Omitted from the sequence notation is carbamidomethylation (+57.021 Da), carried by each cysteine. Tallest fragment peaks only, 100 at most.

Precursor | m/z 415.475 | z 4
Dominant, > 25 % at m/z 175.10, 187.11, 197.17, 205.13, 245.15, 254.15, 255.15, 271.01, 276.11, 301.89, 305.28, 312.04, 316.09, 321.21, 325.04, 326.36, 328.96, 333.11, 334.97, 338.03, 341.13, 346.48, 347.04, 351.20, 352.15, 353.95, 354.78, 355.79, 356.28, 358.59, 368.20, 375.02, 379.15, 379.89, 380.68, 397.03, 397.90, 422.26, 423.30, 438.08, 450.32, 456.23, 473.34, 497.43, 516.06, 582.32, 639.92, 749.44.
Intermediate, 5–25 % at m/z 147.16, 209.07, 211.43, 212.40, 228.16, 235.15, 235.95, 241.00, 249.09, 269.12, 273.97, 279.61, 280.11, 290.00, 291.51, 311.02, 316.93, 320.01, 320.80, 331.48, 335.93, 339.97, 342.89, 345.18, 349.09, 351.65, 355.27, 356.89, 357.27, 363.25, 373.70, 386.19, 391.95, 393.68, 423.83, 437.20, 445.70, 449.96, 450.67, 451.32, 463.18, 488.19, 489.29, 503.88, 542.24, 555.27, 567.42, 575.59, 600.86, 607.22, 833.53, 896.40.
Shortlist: {"RPPVVTIM(ox)GHVDHGK": "confident"}
Elemental formula: C72H119N23O20S; Theoretical neutral mass: 1657.8722 Da; Cleavages seen: 9 of 14; Source protein: Translation initiation factor IF-2 (infB, Q10XM3); Location: 557-571; Organism: Trichodesmium erythraeum; Residues whose order the peaks leave open: R1-P2, V5-I7, G9-H10, H13-G14
Peaks accounted for:
147.16,y1
341.13,y3
456.23,y4
555.27,y5
749.44,y7
375.02,y7²⁺
896.40,y8
254.15,b2
351.20,b3
450.32,b4

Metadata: Material from Trichodesmium erythraeum IMS101 was analysed. Recorded for this sample: strain: IMS101. The peptides come from proteins digested with trypsin. Measurements were performed with Orbitrap Fusion as the instrument. Fragment masses are of low resolution, good to about 0.5 m/z.